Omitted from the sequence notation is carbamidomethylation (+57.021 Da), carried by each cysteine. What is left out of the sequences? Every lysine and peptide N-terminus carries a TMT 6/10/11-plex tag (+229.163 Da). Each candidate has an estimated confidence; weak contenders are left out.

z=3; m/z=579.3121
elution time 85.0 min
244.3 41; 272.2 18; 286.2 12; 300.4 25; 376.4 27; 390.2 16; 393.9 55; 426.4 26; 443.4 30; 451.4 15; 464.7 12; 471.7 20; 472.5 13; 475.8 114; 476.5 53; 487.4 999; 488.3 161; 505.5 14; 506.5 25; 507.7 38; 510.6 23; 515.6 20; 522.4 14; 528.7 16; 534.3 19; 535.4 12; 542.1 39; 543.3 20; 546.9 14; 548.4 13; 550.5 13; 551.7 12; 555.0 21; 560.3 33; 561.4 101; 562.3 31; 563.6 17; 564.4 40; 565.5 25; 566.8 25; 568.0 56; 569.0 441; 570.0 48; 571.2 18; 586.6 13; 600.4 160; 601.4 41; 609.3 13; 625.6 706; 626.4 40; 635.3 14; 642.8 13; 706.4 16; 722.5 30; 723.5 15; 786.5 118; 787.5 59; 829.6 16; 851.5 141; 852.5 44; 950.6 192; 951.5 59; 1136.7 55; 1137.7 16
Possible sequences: {"TYDIEVWLPSAGR": "very strong, 99%"}
Elemental formula: C77[13C]4H123N18[15N]O23; Calculated mass: 1734.9144 Da; Precursor mass error: +0.1 ppm; Matched intensity: 77%; Measured neutral mass: 1734.914 Da; Order not fixed by the main ion series: T1-D3, P9-R13
Fragment annotation: 487.4: y5+ | 625.6: b8++ | 569.0: b7++ | 950.6: b6+ | 488.3: y5+ iso1 | 600.4: y6+ | 851.5: b5+ | 786.5: y7+ | 475.8: b6++ | 951.5: b6+ iso1 | 787.5: y7+ iso1 | 393.9: y7++ | 1136.7: b7+ | 852.5: b5+ iso1 | 601.4: y6+ iso1 | 244.3: y5++ | 564.4: y10++ | 443.4: y8++ | 722.5: b4+ | 1137.7: b7+ iso1 | 723.5: b4+ iso1

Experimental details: The biological source of the sample is Synechococcus elongatus PCC 7942 = FACHB-805. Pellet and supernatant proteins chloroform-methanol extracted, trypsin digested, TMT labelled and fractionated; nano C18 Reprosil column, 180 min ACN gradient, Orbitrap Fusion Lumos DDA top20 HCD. Digestion was done with trypsin. For these measurements the instrument was Orbitrap Fusion Lumos and fragmentation was done by CID. Fragments were measured at unit resolution, so match them within 0.5 m/z.